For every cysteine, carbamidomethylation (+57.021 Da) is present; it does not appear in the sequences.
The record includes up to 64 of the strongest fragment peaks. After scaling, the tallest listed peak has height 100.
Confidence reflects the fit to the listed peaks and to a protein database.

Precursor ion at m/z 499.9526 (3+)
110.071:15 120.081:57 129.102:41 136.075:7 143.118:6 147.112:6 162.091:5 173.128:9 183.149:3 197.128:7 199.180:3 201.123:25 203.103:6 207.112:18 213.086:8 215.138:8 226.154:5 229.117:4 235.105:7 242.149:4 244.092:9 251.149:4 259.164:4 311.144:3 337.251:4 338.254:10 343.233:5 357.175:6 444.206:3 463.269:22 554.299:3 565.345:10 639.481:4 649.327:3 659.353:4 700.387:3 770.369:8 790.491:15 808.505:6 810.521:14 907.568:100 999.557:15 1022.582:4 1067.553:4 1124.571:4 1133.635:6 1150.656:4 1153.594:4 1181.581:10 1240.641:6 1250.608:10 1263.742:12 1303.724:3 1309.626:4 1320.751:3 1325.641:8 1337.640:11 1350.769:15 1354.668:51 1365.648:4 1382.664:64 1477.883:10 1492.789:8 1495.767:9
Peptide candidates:
1. FSLQDPPNKKPKV, probability 95%
Mass error: +0.6 ppm; Cleavages seen: 7 of 12; Protein's organism: Mus musculus; Measured neutral mass: 1496.836 Da; Residues whose order the peaks leave open: P7-K10, P11-V13
Peak assignments: 120.081 immonium F, 207.112 a2, 235.105 b2, 343.233 y3, 357.175 int LQD, 444.206 int SLQD, 565.345 int PPNKK, 810.521 y7, 907.568 y8, 1022.582 y9, 1133.635 y10-NH3, 1150.656 y10, 1263.742 y11, 1350.769 y12

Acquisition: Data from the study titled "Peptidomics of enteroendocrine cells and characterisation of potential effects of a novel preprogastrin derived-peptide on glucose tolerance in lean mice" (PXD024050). Source species: Mus musculus. Proteolytic digestion was not part of the sample preparation. Recorded on Q Exactive.